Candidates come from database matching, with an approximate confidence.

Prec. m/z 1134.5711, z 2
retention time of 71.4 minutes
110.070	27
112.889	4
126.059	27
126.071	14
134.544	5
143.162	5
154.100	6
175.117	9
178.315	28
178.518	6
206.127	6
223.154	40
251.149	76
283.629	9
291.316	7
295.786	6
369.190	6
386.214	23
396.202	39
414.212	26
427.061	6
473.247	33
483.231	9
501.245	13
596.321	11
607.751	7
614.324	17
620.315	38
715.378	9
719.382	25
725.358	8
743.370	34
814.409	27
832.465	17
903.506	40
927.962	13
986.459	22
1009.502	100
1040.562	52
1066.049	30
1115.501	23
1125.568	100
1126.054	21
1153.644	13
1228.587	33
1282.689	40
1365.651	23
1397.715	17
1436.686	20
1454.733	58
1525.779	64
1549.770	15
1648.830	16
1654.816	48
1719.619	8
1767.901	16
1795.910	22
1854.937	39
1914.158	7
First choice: HLYSLEAGDEIHALVFSPNR 0.99
Chemical formula: C102H154N28O31; Calculated mass: 2267.1335 Da; Intensity explained: 90%; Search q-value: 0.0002; Observed mass: 2267.128 Da; Residues whose order the peaks leave open: P18-N19
Peak labels: 1009.502 y18^2, 1125.568 parent-18^2, 251.149 b2, 1525.779 y14, 1454.733 y13, 1040.562 y9, 1654.816 y15, 223.154 a2, 1282.689 y11, 903.506 y8, 1854.937 y17, 396.202 b3-18, 620.315 y5, 743.370 b6, 473.247 y4, 1228.587 b11, 1066.049 y19^2, 110.070 imm. H, 814.409 b7, 414.212 b3, 719.382 y6, 1115.501 b10, 1365.651 b12, 386.214 y3, 986.459 b9, 1795.910 b16, 1126.054 parent-17^2, 1436.686 b13, 1397.715 y12, 614.324 b5, 832.465 y7, 1648.830 b15, 1767.901 y16, 1549.770 b14, 1153.644 y10, 927.962 y17^2, 501.245 b4, 596.321 b5-18, 175.117 y1, 483.231 b4-18, 715.378 a6, 725.358 b6-18, 369.190 y3-17

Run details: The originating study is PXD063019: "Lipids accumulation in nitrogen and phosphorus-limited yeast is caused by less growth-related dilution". The study's record names Yarrowia lipolytica and Rhodotorula toruloides. Sample details: strain: IFO0880; material: cells; method: label-free data-dependent acquisition, Orbitrap Fusion Lumos. The proteins were cleaved with trypsin. The peptide ions were fragmented by HCD.